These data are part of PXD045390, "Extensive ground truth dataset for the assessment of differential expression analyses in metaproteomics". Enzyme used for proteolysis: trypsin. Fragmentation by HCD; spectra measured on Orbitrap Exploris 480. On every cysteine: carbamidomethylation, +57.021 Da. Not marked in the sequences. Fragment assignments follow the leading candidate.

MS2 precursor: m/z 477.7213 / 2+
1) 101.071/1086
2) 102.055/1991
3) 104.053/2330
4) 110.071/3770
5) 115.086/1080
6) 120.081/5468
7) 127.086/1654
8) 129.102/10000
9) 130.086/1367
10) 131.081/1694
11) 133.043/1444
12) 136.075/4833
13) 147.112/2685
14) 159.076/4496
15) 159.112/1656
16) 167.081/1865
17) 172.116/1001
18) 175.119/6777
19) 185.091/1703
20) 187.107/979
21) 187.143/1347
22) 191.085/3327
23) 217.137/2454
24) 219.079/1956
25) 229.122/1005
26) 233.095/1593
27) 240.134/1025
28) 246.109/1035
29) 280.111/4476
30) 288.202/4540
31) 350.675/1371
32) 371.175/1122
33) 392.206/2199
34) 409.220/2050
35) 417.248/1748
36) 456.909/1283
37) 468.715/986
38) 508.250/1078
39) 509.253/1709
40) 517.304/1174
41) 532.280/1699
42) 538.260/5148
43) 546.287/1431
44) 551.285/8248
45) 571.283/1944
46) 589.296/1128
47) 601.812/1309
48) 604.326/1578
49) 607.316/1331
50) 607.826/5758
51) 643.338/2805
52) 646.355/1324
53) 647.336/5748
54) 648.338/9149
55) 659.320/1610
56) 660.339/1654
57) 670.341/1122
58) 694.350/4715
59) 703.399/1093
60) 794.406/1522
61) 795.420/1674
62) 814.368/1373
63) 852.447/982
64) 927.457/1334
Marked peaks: 175.119: y1; 417.248: y3; 546.287: y4; 647.336: y5; 794.406: y6; 133.043: a1; 280.111: a2; 468.715: prec-H2O++; 102.055: imm. E; 120.081: imm. F
Top candidate: CFTEIER
Chance of being right: 90%
Close rivals: none found
Modified residues: only the fixed ones | Elemental formula: C40H63N11O14S | Calculated mass: 953.4277 Da | Bonds covered: 5 of 6 | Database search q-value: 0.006 | Measured neutral mass: 953.428 Da | Order not fixed by the main ion series: I5-E6